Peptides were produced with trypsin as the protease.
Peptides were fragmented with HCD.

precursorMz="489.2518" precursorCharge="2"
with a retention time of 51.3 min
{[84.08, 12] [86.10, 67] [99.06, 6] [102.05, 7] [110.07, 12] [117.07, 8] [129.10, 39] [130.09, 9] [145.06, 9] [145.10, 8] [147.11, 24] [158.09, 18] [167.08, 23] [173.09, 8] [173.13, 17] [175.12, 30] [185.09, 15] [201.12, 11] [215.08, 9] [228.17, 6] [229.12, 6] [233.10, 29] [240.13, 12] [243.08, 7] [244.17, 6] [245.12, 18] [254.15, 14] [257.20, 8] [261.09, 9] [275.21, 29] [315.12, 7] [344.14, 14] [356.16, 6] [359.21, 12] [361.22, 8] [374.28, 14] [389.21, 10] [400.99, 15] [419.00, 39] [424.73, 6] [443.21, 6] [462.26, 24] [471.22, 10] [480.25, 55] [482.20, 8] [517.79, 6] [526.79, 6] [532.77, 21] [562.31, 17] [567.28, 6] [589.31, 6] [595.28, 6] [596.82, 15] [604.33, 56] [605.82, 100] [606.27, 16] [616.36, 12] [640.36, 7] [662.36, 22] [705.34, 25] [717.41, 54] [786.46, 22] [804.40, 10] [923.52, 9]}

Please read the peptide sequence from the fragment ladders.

Precursor: m/z 489.2518; charge: 2+; neutral mass: 976.489 Da.

y-ion ladder, read starting at the C-terminus, from H2O plus a proton (19.018):
y1 147.11: +128.09 = K
y2 275.21: +128.10 = K
y3 374.28: +99.07 = V
y5 604.33: +230.05 = tentatively D + D
y6 717.41: +113.08 = L/I
From the final y ion to the full peptide (MH+): 260.09 = maybe E + M; order not shown

Sequence with mass gaps: {260.09}L{230.05}VKK. L is written for L/I.

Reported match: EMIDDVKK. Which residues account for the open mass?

EM accounts for the 260.09 gap (calc. 260.083).
DD accounts for the 230.05 gap (calc. 230.054).
Calculated mass 976.490 Da; observed 976.489 Da.

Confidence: 99%
Explained peaks: y1 (147.11), y2 (275.21), y3 (374.28), y5 (604.33), y6 (717.41), y6^2 (359.21), y7^2 (424.73), b2 (261.09), y1-H2O (129.10), y1-NH3 (130.09), y2-H2O (257.20), b2-H2O (243.08), b3-H2O (356.16), a1 (102.05), a2 (233.10), p-H2O^2 (480.25), IDD internal (344.14), IDDV internal (443.21), imm K-NH3 (84.08), imm L/I (86.10)